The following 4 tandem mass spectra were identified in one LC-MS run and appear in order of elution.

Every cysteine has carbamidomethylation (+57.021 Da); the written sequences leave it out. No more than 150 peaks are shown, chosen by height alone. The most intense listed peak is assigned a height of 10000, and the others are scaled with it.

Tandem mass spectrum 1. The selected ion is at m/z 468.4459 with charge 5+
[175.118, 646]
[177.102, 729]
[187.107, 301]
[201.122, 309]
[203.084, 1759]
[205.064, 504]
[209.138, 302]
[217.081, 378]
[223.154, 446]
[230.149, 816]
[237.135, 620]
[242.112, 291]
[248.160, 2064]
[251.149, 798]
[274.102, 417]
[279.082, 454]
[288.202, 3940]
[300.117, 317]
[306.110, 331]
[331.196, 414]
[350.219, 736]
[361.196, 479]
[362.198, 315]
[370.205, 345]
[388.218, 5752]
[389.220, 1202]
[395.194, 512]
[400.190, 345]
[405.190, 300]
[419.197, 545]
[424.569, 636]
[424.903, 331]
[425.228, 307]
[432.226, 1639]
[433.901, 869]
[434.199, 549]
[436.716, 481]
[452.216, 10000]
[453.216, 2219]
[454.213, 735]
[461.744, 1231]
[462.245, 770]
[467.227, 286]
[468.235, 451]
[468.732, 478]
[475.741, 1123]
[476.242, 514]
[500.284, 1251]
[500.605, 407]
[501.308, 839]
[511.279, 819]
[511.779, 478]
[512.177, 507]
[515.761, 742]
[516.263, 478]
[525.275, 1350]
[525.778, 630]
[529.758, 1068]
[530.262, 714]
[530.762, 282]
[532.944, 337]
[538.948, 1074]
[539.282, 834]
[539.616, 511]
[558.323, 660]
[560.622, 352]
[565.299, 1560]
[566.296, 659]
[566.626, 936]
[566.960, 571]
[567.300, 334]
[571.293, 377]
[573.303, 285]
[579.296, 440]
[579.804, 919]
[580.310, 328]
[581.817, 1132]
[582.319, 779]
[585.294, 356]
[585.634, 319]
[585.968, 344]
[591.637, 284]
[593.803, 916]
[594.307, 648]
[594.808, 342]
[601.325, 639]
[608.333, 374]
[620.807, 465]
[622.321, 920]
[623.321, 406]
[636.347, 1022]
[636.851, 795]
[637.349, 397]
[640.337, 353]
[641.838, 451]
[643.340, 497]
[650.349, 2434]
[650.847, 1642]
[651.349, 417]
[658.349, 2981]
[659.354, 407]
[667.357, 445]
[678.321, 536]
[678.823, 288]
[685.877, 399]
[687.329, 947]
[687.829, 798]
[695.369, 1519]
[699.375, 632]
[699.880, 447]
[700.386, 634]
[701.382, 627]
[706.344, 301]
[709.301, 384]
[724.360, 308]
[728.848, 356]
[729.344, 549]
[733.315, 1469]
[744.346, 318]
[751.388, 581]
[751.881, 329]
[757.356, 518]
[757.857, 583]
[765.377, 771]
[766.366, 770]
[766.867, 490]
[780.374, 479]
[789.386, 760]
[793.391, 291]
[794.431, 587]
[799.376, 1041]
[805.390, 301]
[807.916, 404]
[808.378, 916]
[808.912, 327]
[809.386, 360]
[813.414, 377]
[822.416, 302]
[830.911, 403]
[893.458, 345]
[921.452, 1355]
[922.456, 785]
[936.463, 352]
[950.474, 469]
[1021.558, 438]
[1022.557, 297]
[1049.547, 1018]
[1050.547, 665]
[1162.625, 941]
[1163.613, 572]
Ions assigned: 201.122 VT internal, 205.064 GM[Oxidation] internal, 209.138 HV-CO internal, 217.081 TD internal, 223.154 LH-CO internal, 230.149 y(2)-H2O+, 237.135 HV internal, 248.160 y(2)+, 251.149 LH internal, 274.102 DTG internal, 306.110 GM[Oxidation]T internal, 331.196 y(3)-CH4SO+, 350.219 HVL internal, 388.218 b(10)+++, 395.194 y(3)+, 419.197 IGM[Oxidation]T internal, 433.901 b(11)+++, 452.216 y(4)+, 453.216 y(4)+ M+1, 475.741 b(8)++, 476.242 b(8)++ M+1, 500.605 b(13)+++, 525.275 b(9)++, 525.778 b(9)++ M+1, 538.948 b(14)+++, 539.282 b(14)+++ M+1, 539.616 b(14)+++ M+2, 558.323 y(6)-CH4SO+, 565.299 y(5)+, 573.303 b(10)-NH3++, 581.817 b(10)++, 582.319 b(10)++ M+1, 591.637 b(16)+++, 622.321 y(6)+, 623.321 y(6)+ M+1, 641.838 b(11)-NH3++, 650.349 b(11)++, 650.847 b(11)++ M+1, 651.349 b(11)++ M+2, 699.375 b(6)+, 706.344 y(7)-NH3+, 807.916 b(14)++, 813.414 b(7)+, 950.474 b(8)+, 1049.547 b(9)+, 1050.547 b(9)+ M+1, 1162.625 b(10)+
Leading candidate: IKADRDNHVLHVTDTGIGM[Oxidation]TK via the M+1 peak [confident, 99%]
Modified residues: oxidation on M19 | Calculated mass: 2336.1907 Da | Explained intensity: 43% | Bonds covered: 13 of 20 | Organism: Mytilus edulis | Order taken from the database: I1-D6, V12-T13, T20-K21

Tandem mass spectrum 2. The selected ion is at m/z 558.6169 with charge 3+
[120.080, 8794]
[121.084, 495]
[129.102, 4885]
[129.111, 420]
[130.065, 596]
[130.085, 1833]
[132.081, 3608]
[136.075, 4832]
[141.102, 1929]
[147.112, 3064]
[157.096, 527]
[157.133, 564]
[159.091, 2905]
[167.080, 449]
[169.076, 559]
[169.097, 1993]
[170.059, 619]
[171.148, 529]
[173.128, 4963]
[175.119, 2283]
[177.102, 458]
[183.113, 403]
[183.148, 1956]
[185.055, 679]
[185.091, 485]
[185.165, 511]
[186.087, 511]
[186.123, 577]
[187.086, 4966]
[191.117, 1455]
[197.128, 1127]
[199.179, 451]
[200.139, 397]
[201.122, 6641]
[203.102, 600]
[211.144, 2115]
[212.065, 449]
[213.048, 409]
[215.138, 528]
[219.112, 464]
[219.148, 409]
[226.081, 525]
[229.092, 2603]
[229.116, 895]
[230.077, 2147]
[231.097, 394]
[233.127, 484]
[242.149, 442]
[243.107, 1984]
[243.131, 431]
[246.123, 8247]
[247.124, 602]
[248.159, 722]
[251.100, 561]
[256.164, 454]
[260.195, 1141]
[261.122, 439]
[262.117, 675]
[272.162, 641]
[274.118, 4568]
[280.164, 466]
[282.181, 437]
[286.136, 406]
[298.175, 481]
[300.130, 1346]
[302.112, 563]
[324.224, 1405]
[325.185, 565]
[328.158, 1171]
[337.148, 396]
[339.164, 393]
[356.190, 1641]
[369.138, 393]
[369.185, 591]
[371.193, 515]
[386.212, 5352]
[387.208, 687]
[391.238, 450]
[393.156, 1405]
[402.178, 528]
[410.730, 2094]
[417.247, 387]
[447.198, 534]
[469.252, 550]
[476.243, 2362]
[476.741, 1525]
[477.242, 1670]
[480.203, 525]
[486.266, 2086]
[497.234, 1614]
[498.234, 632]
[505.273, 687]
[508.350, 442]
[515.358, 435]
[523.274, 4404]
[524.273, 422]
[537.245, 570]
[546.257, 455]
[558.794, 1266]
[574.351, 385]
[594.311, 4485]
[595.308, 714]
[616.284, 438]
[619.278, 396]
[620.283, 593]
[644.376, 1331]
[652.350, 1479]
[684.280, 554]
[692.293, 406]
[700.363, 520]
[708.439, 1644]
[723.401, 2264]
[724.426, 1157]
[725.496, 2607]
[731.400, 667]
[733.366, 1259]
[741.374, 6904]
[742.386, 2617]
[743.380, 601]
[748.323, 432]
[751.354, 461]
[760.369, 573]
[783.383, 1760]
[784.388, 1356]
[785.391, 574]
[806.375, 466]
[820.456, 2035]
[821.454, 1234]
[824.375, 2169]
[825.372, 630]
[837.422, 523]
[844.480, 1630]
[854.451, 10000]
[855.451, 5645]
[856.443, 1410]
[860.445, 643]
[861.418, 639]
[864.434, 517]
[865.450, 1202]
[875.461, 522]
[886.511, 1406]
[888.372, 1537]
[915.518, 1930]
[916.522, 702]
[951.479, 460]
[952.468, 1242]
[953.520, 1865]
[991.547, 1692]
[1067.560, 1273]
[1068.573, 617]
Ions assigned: 120.080 imm(F), 121.084 imm(F) M+1, 159.091 imm(W), 175.119 y(1)+, 246.123 a(2)+, 247.124 a(2)+ M+1, 274.118 b(2)+, 300.130 ANN internal, 328.158 NNV internal, 369.185 y(3)-NH3+, 371.193 y(6)++, 386.212 y(3)+, 447.198 FANN internal, 469.252 LFAH internal, 523.274 y(4)+, 524.273 y(4)+ M+1, 594.311 y(5)+, 700.363 y(12)++, 741.374 y(6)+, 837.422 y(7)-NH3+, 854.451 y(7)+, 855.451 y(7)+ M+1, 953.520 y(8)+, 1067.560 y(9)+, 1068.573 y(9)+ M+1
Leading candidate: SWFANNVLFAHPNR via the M+1 peak [confident, 99%]
Modified residues: none | Calculated mass: 1671.8270 Da | Explained intensity: 34% | Bonds covered: 9 of 13 | Order taken from the database: S1-W2, F3-N5, P12-N13

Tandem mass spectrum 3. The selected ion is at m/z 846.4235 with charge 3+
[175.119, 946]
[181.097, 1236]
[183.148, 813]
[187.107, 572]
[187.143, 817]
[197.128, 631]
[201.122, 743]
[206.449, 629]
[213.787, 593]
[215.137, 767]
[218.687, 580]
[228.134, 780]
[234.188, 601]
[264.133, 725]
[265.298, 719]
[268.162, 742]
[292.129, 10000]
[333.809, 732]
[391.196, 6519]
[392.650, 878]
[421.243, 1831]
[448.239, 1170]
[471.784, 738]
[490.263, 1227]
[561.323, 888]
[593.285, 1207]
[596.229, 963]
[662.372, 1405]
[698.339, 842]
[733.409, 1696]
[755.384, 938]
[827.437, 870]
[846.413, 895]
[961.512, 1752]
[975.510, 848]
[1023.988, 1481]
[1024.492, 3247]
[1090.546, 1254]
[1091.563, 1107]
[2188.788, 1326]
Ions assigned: 187.107 SV internal, 187.143 TL-CO internal, 197.128 VP internal, 201.122 LS internal, 215.137 TL internal, 228.134 QV internal, 264.133 a(2)+, 292.129 b(2)+, 391.196 b(3)+, 448.239 y(4)+, 490.263 b(4)+, 561.323 y(5)+, 662.372 y(6)+, 733.409 y(7)+, 961.512 y(9)+, 1023.988 y(19)++, 1024.492 y(19)++ M+1, 1090.546 y(10)+
Leading candidate: YQVVPPSVETMTNEDLATLSDVK via the M+1 peak [fairly confident, 90%]
Modified residues: none | Calculated mass: 2535.2414 Da | Explained intensity: 64% | Bonds covered: 9 of 22 | Organism: Mytilus edulis | Order taken from the database: Y1-Q2, P5-N13, D15-L16, S20-K23

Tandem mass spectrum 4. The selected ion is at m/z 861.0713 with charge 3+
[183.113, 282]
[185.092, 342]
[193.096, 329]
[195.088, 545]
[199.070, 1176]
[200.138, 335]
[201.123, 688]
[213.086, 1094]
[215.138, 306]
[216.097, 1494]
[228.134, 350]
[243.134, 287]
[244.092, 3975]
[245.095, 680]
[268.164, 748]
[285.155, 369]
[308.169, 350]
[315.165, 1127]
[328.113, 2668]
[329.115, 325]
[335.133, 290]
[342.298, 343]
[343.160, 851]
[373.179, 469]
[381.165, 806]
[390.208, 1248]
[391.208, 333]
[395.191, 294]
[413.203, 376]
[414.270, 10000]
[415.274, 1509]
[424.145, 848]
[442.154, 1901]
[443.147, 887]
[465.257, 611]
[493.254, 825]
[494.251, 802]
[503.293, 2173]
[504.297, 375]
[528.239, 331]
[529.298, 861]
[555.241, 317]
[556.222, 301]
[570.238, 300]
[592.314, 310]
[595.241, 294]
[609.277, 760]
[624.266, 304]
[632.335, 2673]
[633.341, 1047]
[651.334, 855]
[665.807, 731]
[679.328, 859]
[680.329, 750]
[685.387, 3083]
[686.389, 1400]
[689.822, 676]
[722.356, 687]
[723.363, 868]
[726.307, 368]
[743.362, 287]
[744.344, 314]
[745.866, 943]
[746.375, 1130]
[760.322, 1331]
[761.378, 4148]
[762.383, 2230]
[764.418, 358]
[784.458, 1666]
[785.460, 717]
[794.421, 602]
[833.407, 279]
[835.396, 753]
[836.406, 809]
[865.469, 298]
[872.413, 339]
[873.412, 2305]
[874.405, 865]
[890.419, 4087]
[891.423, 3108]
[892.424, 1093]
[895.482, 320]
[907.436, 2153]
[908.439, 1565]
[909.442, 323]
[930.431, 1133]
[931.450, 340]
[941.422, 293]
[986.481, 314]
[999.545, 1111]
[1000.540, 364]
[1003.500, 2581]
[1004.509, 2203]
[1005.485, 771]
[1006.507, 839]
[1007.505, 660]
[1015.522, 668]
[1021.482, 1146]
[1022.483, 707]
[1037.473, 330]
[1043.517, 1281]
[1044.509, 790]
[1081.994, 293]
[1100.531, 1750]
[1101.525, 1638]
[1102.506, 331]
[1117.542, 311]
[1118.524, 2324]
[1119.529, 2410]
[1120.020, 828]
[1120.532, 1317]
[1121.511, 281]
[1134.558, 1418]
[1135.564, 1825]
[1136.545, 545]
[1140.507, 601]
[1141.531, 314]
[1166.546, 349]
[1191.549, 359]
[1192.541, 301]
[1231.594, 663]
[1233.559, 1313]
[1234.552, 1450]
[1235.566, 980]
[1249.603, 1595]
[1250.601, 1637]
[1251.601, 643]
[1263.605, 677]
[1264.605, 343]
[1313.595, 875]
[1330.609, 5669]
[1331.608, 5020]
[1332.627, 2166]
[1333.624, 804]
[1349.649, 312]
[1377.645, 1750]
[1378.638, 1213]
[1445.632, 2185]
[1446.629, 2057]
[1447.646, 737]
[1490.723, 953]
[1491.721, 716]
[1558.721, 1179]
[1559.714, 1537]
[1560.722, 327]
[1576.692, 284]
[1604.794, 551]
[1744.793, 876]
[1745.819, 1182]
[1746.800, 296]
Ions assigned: 185.092 DP-CO internal, 195.088 GH internal, 200.138 LN-CO internal, 213.086 DP internal, 215.138 LE-CO internal, 216.097 a(3)+, 228.134 LN internal, 243.134 LE internal, 244.092 b(3)+, 245.095 b(3)+ M+1, 285.155 VGQ internal, 308.169 LGH internal, 315.165 a(4)+, 328.113 DPD internal, 329.115 DPD internal M+1, 343.160 b(4)+, 373.179 y(3)-NH3+, 381.165 GHW internal, 390.208 y(3)+, 493.254 y(8)-H2O++, 494.251 LGHW internal, 503.293 y(4)+, 504.297 y(4)+ M+1, 528.239 b(6)+, 570.238 PDDLE internal, 632.335 y(5)+, 633.341 y(5)+ M+1, 665.807 y(11)++, 743.362 y(6)-H2O+, 744.344 y(6)-NH3+, 761.378 y(6)+, 762.383 y(6)+ M+1, 835.396 b(9)+, 836.406 b(9)+ M+1, 872.413 y(7)-H2O+, 873.412 y(7)-H2O+ M+1, 890.419 y(7)+, 891.423 y(7)+ M+1, 892.424 y(7)+ M+2, 941.422 y(15)++, 986.481 y(8)-NH3+, 1003.500 y(8)+, 1004.509 y(8)+ M+1, 1021.482 b(10)+, 1022.483 b(10)+ M+1, 1081.994 y(18)-NH3++, 1117.542 b(11)-NH3+, 1118.524 y(9)+, 1119.529 y(9)+ M+1, 1120.532 y(9)+ M+2, 1134.558 b(11)+, 1135.564 b(11)+ M+1, 1233.559 y(10)+, 1234.552 y(10)+ M+1, 1235.566 y(10)+ M+2, 1249.603 b(12)+, 1250.601 b(12)+ M+1, 1251.601 b(12)+ M+2, 1330.609 y(11)+, 1331.608 y(11)+ M+1, 1445.632 y(12)+, 1446.629 y(12)+ M+1, 1558.721 y(13)+, 1559.714 y(13)+ M+1, 1560.722 y(13)+ M+2, 1576.692 b(15)+, 1744.793 y(14)+
Leading candidate: N[Deamidated]GAVGQLGHWIDPDDLEEELNTR via the M+2 peak [fairly confident, 90%]
Modified residues: deamidation on N1 | Calculated mass: 2578.1936 Da | Explained intensity: 55% | Bonds covered: 16 of 22 | Organism: Mytilus edulis | Order taken from the database: N1-A3, G5-Q6, L7-G8, N21-R23

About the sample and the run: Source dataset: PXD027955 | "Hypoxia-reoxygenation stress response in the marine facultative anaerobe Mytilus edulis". The sample derives from Mytilus edulis. Sample conditions: material: digestive gland mitochondria; extract: phosphoprotein enrichment; treatment: normoxic control. Digestion enzyme: trypsin. Acquisition was done on Q Exactive.